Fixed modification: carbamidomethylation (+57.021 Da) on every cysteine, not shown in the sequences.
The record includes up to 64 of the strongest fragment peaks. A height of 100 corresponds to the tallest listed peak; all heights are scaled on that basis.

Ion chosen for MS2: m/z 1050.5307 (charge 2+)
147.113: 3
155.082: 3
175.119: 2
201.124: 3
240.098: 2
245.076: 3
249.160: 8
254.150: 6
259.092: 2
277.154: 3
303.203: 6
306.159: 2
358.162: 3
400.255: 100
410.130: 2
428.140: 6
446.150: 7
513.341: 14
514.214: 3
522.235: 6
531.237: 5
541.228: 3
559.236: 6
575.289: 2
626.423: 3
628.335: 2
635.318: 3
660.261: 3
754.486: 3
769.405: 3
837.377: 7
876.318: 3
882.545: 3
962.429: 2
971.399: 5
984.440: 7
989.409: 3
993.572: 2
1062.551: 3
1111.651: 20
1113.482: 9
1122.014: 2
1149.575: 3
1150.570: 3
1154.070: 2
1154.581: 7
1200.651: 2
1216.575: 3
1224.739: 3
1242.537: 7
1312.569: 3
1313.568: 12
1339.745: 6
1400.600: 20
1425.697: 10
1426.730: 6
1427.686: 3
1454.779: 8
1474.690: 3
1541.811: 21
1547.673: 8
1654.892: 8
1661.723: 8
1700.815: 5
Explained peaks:
- 147.113: y1 +K
- 303.203: y3 +GV
- 400.255: y4 +P
- 513.341: y5 +L
- 626.423: y6 +L
- 754.486: y7 +Q
- 882.545: y8 +Q
- 1111.651: y10 +TQ
- 1224.739: y11 +I
- 1339.745: y12 +D
- 1454.779: y13 +D
- 1541.811: y14 +S
- 1654.892: y15 +L
- 446.150: b5
- 559.236: b6 +L
- 876.318: b9 +SDD
- 989.409: b10 +I
- 1700.815: b16
- 993.572: y9-NH3
- 428.140: b5-H2O
- 541.228: b6-H2O
- 971.399: b10-H2O
- 531.237: a6
- 155.082: int(PG)
- 201.124: int(LS)
- 245.076: int(DE)
- 254.150: int(PGV)
- 358.162: int(DEL)
What it could be:
1. GGSDELSDDITQQQLLPGVK, probability 99%
PTMs: none
Calculated mass: 2099.0382 Da
Share of listed intensity explained: 60%
Backbone bonds with an ion: 13 of 19
Protein match: Transcription elongation factor SPT5 (SUPT5H, O00267)
Position in protein: 156-175
Organism: Homo sapiens

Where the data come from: This one is from Homo sapiens. Sample details: material: peripheral blood mononuclear cell nuclear extract; treatment: none (nuclear proteome); extract: nuclear extract, FASP digest; method: label-free, SAX fractionation; fraction: SAX pH 3. Fragmentation by HCD.